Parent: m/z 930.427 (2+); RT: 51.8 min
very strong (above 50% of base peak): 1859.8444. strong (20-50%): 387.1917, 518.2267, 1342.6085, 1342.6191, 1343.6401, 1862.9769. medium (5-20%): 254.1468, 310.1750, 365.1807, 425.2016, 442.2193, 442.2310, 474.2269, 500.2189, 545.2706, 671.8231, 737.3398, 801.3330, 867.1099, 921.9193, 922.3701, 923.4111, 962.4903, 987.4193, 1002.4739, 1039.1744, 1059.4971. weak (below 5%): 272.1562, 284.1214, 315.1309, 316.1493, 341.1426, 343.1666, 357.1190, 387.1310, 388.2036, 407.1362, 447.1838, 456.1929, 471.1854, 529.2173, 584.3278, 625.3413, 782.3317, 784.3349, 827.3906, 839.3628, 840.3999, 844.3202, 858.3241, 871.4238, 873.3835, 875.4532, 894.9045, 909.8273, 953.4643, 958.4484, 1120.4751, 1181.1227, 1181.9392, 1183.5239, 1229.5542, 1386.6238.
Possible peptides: {"ASIDMPGQ[Deamidated]GEGASLASPDR": 0.95}
Modified residues: deamidation on Q8
Chemical formula: C75H122N22O31S
Calculated monoisotopic mass: 1858.8367 Da
Bond coverage: 9 of 18
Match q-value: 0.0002
Taxon: Flavobacterium johnsoniae
Neutral mass: 1858.839 Da
Residues whose order the peaks leave open: S2-I3, P6-Q8, G11-L14, S16-R19
Peak identities: b3-H2O 254.15 | b3 272.16 | internal PGQ[Deamidated] 284.12 | internal GEGA 315.13 | internal SID 316.15 | internal PGQ[Deamidated]G 341.14 | b4 387.19 | y4 474.23 | b5-H2O 500.22 | b5 518.23 | y5 545.27 | y14^2 671.82 | y15^2 737.34 | b8 801.33 | y18^2 894.90 | precursor-NH3^2 921.92 | b10 987.42 | y10 1002.47 | y11 1059.50 | y14 1342.62 | b15 1386.62 | precursor 1859.84

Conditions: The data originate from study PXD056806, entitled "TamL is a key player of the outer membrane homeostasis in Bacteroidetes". Material from Flavobacterium johnsoniae was analysed. For digestion, trypsin was used. MS used: timsTOF Pro.